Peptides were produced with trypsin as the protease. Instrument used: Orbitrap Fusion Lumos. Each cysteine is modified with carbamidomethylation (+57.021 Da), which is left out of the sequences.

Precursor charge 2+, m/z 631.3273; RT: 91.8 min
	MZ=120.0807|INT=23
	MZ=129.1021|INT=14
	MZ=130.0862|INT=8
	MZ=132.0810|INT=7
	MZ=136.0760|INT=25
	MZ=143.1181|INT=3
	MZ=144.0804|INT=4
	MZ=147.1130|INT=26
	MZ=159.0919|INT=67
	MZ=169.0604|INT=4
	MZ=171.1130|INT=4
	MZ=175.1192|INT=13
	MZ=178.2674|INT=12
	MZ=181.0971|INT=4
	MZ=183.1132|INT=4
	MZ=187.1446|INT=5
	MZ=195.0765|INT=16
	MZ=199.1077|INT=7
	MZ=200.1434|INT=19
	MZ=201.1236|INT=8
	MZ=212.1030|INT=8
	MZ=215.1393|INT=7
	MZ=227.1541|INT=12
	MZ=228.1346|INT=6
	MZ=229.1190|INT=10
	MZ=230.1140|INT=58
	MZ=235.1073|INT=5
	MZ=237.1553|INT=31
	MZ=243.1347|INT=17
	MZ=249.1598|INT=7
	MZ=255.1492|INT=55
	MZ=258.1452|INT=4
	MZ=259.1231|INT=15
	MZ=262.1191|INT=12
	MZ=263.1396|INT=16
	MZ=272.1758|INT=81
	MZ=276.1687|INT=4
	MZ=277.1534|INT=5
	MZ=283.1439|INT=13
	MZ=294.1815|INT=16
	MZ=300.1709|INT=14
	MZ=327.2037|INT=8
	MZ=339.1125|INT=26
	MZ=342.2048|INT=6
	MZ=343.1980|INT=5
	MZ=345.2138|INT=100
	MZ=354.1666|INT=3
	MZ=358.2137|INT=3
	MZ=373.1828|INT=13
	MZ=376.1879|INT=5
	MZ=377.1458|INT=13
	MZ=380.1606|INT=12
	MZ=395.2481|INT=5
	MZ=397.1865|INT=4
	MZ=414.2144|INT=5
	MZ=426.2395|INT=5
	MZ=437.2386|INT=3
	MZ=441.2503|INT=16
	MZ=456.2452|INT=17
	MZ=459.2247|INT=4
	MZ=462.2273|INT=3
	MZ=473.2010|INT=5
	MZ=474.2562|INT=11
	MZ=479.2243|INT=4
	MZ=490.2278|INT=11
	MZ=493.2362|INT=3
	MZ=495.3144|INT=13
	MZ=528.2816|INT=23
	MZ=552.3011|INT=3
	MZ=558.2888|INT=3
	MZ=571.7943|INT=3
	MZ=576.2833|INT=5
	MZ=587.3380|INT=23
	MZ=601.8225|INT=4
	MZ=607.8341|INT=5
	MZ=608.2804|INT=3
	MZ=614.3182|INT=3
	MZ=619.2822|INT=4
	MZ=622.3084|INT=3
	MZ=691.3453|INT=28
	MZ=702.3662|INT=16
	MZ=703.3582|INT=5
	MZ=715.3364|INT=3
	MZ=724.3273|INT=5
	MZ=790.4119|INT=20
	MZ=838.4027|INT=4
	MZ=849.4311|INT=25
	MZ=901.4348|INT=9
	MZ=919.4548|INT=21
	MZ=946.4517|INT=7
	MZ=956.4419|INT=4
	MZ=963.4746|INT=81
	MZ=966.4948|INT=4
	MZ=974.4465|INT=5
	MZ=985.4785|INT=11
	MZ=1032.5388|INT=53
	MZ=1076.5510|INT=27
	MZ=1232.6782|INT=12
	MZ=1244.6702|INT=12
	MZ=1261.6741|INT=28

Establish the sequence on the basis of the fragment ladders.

At charge 2+, a precursor m/z of 631.3273 gives a neutral mass of 1260.640 Da.

Here is the y series, read from the C-terminus and starting from water plus a proton (19.018):
y1 147.1130: +128.0952 = K
y2 294.1815: +147.0685 = F
y3 441.2503: +147.0688 = F
y4 528.2816: +87.0313 = S
y5 691.3453: +163.0637 = Y
y6 790.4119: +99.0666 = V
y7 919.4548: +129.0429 = E
y8 1032.5388: +113.0840 = L/I
Gap from the last y ion to MH+: 229.11 = a gap that could be Q + T

We read the b series from the N-terminus, starting from a proton (1.007):
b2 230.1140: +229.1067 = a gap that could be Q + T
b3 343.1980: +113.0840 = L/I

The steps fix [gap 229.1067]LEVYSFFK, where a mass stands for residues that they leave open. Read L as L or I.

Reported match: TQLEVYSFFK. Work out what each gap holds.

229.1067: TQ, 229.106 by calculation
The whole peptide comes to 1260.639 Da, against 1260.640 measured.

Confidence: 99%
Fragment assignments: 120.0807 -> immonium F; 129.1021 -> y1-H2O; 130.0862 -> y1-NH3; 136.0760 -> immonium Y; 147.1130 -> y1; 212.1030 -> b2-H2O; 230.1140 -> b2; 276.1687 -> y2-H2O; 277.1534 -> y2-NH3; 294.1815 -> y2; 342.2048 -> internal LEV; 343.1980 -> b3; 441.2503 -> y3; 528.2816 -> y4; 571.7943 -> y9-H2O^2; 691.3453 -> y5; 790.4119 -> y6; 919.4548 -> y7; 1032.5388 -> y8
Another precursor seems to contribute: WLNFDLEPTK, charge 2, m/z 631.83; its peaks: 300.1709 -> b2; 345.2138 -> y3; 414.2144 -> b3; 474.2562 -> y4; 587.3380 -> y5; 702.3662 -> y6; 849.4311 -> y7; 963.4746 -> y8